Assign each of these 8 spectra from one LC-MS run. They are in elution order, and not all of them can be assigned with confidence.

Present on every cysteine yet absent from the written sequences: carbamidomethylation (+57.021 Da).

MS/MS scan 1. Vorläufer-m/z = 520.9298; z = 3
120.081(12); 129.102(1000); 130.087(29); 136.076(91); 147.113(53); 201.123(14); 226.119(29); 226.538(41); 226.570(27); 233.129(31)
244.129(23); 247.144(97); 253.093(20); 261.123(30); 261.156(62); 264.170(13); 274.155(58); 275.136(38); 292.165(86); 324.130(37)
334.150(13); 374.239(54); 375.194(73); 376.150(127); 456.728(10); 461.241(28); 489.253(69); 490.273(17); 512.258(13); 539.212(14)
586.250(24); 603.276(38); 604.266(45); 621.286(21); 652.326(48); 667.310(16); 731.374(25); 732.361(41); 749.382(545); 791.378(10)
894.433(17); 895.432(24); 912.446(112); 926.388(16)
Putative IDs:
* IDGKQEVTDEDIAK: tentative
Measured neutral mass: 1559.768 Da
Fragment matches:
| m/z | ion |
|---|---|
| 129.102 | y1-H2O |
| 147.113 | y1 |
| 130.087 | y1-NH3 |
| 201.123 | a2 |
| 791.378 | y7 |

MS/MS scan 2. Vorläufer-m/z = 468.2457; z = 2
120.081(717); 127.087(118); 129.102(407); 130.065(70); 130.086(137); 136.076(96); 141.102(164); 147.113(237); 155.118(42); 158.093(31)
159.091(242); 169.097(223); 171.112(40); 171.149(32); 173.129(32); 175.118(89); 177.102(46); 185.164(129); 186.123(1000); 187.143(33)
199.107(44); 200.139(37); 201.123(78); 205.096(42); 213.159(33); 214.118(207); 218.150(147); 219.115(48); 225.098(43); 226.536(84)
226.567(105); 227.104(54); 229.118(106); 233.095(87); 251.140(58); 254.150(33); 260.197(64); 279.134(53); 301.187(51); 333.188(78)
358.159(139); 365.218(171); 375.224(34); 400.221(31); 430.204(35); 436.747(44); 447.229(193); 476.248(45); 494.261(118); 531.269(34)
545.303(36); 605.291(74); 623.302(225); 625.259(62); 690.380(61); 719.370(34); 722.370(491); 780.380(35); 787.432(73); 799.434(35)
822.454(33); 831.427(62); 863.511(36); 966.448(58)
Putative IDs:
* NVVEEFAK: firm
Elemental formula: C42H66N10O14
Monoisotopic mass: 934.4760 Da
Measured neutral mass: 934.477 Da
Fragment matches:
| m/z | ion |
|---|---|
| 186.123 | a2 |
| 120.081 | imm F |
| 722.370 | y6 |
| 129.102 | y1-H2O |
| 147.113 | y1 |
| 623.302 | y5 |
| 214.118 | b2 |
| 365.218 | y3 |
| 218.150 | y2 |
| 358.159 | int VEE |
| 130.086 | y1-NH3 |
| 494.261 | y4 |
| 229.118 | int VE |
| 201.123 | y2-NH3 |
| 605.291 | y5-H2O |
| 476.248 | y4-H2O |
| 200.139 | y2-H2O |

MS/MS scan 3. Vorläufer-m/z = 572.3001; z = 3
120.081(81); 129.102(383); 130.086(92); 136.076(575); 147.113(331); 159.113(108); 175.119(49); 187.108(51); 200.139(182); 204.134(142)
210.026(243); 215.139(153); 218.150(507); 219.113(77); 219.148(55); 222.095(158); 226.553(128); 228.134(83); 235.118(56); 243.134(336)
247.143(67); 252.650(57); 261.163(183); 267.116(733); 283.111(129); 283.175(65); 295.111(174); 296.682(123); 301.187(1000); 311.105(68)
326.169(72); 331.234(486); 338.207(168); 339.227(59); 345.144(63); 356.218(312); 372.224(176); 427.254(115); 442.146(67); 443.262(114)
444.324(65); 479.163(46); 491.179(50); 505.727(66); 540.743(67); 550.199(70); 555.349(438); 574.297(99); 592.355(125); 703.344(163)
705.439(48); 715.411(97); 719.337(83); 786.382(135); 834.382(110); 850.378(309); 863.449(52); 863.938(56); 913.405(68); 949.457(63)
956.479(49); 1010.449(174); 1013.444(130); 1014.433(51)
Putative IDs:
* KAIAHAIPYDDMLEK: good
Elemental formula: C77H123N19O23S
Monoisotopic mass: 1713.8760 Da
Measured neutral mass: 1713.878 Da
Fragment matches:
| m/z | ion |
|---|---|
| 136.076 | imm Y |
| 129.102 | y1-H2O |
| 147.113 | y1 |
| 261.163 | b5^2+ |
| 200.139 | b2 |
| 1010.449 | y8 |
| 592.355 | b6 |
| 296.682 | b6^2+ |
| 130.086 | y1-NH3 |
| 913.405 | y7 |
| 505.727 | y8^2+ |
| 252.650 | b5-NH3^2+ |
| 705.439 | b7 |
Looks chimeric with: MYM[Oxidation]EMAAPGK (2+, m/z 572.75): y2 204.134, b2 295.111, y3 301.187, y4 372.224, b3 442.146, y5 443.262, y6 574.297, y7 703.344, y8 850.378, y9 1013.444

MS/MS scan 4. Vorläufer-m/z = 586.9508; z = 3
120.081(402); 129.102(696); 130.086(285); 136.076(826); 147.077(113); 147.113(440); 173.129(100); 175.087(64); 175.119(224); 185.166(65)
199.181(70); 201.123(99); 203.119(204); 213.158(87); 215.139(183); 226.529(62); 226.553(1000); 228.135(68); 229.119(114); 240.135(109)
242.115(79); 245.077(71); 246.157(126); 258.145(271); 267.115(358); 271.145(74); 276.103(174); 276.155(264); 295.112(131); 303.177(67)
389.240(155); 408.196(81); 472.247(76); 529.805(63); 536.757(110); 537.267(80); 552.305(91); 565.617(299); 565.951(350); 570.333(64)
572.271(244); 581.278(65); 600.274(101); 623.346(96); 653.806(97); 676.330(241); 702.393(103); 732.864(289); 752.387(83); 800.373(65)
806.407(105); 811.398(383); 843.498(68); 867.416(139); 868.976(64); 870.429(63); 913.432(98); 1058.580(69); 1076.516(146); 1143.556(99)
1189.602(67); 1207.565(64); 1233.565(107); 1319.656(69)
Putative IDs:
* M[Oxidation]FINRDVDEAYLEK: firm
Elemental formula: C77H119N19O26S
Monoisotopic mass: 1757.8294 Da
Measured neutral mass: 1757.831 Da
Fragment matches:
| m/z | ion |
|---|---|
| 136.076 | imm Y |
| 129.102 | y1-H2O |
| 147.113 | y1 |
| 120.081 | imm F |
| 267.115 | a2 |
| 565.951 | p-CH4SO^3+ isotope |
| 565.617 | p-CH4SO^3+ |
| 732.864 | y12^2+ |
| 130.086 | y1-NH3 |
| 258.145 | y2-H2O |
| 276.155 | y2 |
| 676.330 | y11^2+ |
| 389.240 | y3 |
| 867.416 | y7 |
| 295.112 | b2 |
| 806.407 | y13^2+ |
| 623.346 | y5 |
| 552.305 | y4 |
| 752.387 | y6 |
| 408.196 | b3 |
| 581.278 | p-NH3^3+ |
| 1207.565 | b10 |

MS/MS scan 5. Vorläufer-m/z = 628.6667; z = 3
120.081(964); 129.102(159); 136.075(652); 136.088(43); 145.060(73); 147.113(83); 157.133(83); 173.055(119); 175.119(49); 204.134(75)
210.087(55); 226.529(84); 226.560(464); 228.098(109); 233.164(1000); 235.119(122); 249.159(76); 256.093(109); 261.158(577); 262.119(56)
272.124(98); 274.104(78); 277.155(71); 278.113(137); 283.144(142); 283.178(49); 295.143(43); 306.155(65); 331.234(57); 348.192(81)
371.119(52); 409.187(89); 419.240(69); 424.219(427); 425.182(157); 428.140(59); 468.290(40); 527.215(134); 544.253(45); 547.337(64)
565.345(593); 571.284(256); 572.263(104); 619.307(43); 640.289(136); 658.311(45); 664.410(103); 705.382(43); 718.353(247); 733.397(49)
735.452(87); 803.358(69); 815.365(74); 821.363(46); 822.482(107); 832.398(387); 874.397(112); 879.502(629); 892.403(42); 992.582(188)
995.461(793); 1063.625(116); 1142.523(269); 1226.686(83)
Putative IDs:
* DGTDGVIYAIGSAVPHALK: firm
Elemental formula: C84H134N22O27
Monoisotopic mass: 1882.9789 Da
Measured neutral mass: 1882.978 Da
Fragment matches:
| m/z | ion |
|---|---|
| 136.075 | imm Y |
| 879.502 | y9 |
| 565.345 | y5 |
| 992.582 | y10 |
| 129.102 | y1-H2O |
| 640.289 | b7-H2O |
| 527.215 | b6-H2O |
| 173.055 | b2 |
| 1063.625 | y11 |
| 874.397 | b9-H2O |
| 256.093 | b3-H2O |
| 822.482 | y8 |
| 664.410 | y6 |
| 272.124 | int DGV |
| 735.452 | y7 |
| 1226.686 | y12 |
| 147.113 | y1 |
| 348.192 | int IYA |
| 274.104 | b3 |
| 145.060 | a2 |
| 419.240 | int PHAL |
| 803.358 | b8-H2O |
| 306.155 | int PHA |
| 428.140 | b5-H2O |
| 331.234 | y3 |
| 371.119 | b4-H2O |
| 283.178 | y5^2+ |
| 821.363 | b8 |
| 658.311 | b7 |
| 892.403 | b9 |
| 468.290 | y4 |

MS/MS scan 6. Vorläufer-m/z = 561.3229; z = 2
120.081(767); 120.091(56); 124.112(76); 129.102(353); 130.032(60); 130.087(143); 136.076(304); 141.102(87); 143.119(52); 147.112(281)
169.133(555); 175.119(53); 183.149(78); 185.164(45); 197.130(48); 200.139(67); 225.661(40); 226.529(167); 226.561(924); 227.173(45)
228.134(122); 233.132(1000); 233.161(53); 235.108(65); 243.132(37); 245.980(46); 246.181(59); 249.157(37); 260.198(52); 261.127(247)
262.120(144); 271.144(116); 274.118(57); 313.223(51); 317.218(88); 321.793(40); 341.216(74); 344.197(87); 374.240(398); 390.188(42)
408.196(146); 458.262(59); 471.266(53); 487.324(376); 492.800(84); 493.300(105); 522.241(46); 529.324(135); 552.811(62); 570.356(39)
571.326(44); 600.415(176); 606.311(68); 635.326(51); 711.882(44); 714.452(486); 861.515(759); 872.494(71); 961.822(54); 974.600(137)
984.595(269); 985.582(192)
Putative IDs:
* M[Oxidation]LFNILGGIK: firm
Elemental formula: C52H88N12O13S
Monoisotopic mass: 1120.6315 Da
Measured neutral mass: 1120.631 Da
Fragment matches:
| m/z | ion |
|---|---|
| 233.132 | a2 |
| 120.081 | imm F |
| 861.515 | y8 |
| 714.452 | y7 |
| 374.240 | y4 |
| 487.324 | y5 |
| 129.102 | y1-H2O |
| 147.112 | y1 |
| 261.127 | b2 |
| 600.415 | y6 |
| 408.196 | b3 |
| 262.120 | int FN |
| 130.087 | y1-NH3 |
| 974.600 | y9 |
| 529.324 | p-CH4SO^2+ |
| 228.134 | int NI |
| 317.218 | y3 |
| 344.197 | b3-CH4SO |
| 341.216 | int NIL |
| 200.139 | int NI-CO |
| 552.811 | p-NH3^2+ |
| 260.198 | y2 |
| 635.326 | b5 |
| 197.130 | b2-CH4SO |
| 522.241 | b4 |
| 571.326 | b5-CH4SO |
| 390.188 | b3-H2O |

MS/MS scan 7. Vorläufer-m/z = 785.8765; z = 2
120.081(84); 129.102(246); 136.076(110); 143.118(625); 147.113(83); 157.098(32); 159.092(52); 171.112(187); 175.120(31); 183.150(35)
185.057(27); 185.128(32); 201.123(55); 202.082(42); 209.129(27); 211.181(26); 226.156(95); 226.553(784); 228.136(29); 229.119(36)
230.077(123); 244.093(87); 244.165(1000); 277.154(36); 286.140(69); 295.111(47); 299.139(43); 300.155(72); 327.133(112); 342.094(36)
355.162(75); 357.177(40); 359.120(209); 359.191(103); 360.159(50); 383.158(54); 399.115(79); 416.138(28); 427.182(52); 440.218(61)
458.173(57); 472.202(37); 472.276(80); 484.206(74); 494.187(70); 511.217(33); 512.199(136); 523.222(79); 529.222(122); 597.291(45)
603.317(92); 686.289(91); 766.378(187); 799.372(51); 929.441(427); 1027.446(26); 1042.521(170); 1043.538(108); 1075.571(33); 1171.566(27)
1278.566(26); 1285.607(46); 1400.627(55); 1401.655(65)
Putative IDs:
* GIDNEIYYMLDPK: firm
Elemental formula: C71H107N15O23S
Monoisotopic mass: 1569.7385 Da
Measured neutral mass: 1569.738 Da
Fragment matches:
| m/z | ion |
|---|---|
| 244.165 | y2 |
| 143.118 | a2 |
| 929.441 | y7 |
| 129.102 | y1-H2O |
| 359.120 | int DNE |
| 766.378 | y6 |
| 171.112 | b2 |
| 1042.521 | y8 |
| 512.199 | b5-NH3 |
| 230.077 | int DN |
| 529.222 | b5 |
| 327.133 | int YY |
| 136.076 | imm Y |
| 359.191 | y3 |
| 226.156 | y2-H2O |
| 603.317 | y5 |
| 244.093 | int NE |
| 147.113 | y1 |
| 472.276 | y4 |
| 523.222 | int YMLD |
| 286.140 | b3 |
| 440.218 | int IYY |
| 458.173 | int YYM |
| 201.123 | int ID-CO |
| 1400.627 | y11 |
| 383.158 | b4-NH3 |
| 360.159 | int MLD |
| 295.111 | int YM |
| 1285.607 | y10 |
| 299.139 | int YY-CO |
| 202.082 | int DN-CO |
| 357.177 | int NEI |
| 472.202 | int IDNE |
| 229.119 | int ID |
| 277.154 | int IY |
| 511.217 | b5-H2O |
| 1171.566 | y9 |

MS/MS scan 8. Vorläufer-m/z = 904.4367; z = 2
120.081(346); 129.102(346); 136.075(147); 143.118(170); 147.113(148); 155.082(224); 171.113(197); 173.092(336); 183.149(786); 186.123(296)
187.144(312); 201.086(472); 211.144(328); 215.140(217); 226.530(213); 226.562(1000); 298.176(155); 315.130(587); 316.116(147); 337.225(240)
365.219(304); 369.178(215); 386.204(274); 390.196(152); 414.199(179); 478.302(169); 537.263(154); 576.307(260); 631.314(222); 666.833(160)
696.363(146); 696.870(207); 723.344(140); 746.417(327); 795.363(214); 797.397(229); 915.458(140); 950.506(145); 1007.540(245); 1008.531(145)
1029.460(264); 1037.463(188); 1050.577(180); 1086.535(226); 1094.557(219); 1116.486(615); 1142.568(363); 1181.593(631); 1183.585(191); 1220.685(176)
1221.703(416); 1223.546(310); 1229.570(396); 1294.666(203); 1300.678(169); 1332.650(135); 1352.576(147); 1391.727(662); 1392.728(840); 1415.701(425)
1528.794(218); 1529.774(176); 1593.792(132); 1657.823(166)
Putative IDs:
* LGLTAEWDAQWFNEK: good
Elemental formula: C84H118N20O25
Monoisotopic mass: 1806.8577 Da
Measured neutral mass: 1806.859 Da
Fragment matches:
| m/z | ion |
|---|---|
| 120.081 | imm F |
| 129.102 | y1-H2O |
| 1223.546 | y9 |
| 171.113 | b2 |
| 1037.463 | y8 |
| 143.118 | a2 |
| 537.263 | y4 |
| 390.196 | y3 |
| 147.113 | y1 |
| 1352.576 | y10 |
| 723.344 | y5 |

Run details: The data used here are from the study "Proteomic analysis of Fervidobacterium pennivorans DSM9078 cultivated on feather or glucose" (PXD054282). Source species: Fervidobacterium pennivorans DSM 9078. Conditions of this sample: strain: DSM 9078; genome: CP003260. Proteolysis was carried out with trypsin. The instrument was Orbitrap Exploris 480.